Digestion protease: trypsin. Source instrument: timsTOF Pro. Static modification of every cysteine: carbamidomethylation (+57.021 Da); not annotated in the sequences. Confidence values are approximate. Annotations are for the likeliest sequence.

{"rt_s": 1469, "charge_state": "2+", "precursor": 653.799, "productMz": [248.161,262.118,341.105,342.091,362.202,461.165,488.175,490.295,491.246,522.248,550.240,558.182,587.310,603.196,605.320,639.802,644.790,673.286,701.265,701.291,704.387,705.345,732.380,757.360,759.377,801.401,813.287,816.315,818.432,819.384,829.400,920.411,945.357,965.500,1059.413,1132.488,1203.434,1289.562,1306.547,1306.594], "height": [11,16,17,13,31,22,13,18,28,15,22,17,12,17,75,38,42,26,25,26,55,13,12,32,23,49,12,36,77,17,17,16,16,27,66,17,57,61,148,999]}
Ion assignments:
  248.161 y2
  342.091 b3
  362.202 y3
  490.295 y4
  587.310 y5-H2O
  603.196 b5
  605.320 y5
  644.790 parent-H2O++
  704.387 y6
  801.401 y7-NH3
  818.432 y7
  965.500 y8
Peptide matches:
1) [Gln->pyro-Glu]-QDDFNVDKNTK, probability 0.99
Formula: C55H83N15O22
Monoisotopic mass: 1305.5837 Da
Matched intensity: 19%
Neutral mass: 1305.583 Da